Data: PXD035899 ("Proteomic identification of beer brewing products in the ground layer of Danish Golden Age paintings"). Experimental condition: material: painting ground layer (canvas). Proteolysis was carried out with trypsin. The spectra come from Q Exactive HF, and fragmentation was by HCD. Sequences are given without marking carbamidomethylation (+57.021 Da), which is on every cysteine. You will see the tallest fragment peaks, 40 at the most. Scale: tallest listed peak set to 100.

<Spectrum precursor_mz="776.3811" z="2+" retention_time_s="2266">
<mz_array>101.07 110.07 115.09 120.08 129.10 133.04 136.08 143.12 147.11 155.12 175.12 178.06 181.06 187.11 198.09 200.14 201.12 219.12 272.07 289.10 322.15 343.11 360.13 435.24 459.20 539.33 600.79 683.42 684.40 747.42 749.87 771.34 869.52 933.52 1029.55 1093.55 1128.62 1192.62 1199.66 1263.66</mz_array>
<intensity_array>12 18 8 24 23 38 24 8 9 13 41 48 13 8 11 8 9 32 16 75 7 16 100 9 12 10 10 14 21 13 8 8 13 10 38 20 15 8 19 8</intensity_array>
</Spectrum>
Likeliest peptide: CQAVCSVAQIIM[Oxidation]R
Estimated confidence: probable
Calculated mass: 1550.7367 Da | Precursor error: +7.0 ppm | Bonds covered: 8 of 12 | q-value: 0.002
Annotated peaks:
101.07  Imm-Q
133.04  a1
175.12  y1
187.11  internal SV
272.07  b2-NH3
289.10  b2
322.15  y2
343.11  b3-NH3
360.13  b3
435.24  y3
459.20  b4
683.42  y6-CH4SO
747.42  y6
869.52  y8-CH4SO
933.52  y8
1029.55  y9-CH4SO
1093.55  y9
1128.62  y10-CH4SO
1192.62  y10
1199.66  y11-CH4SO
1263.66  y11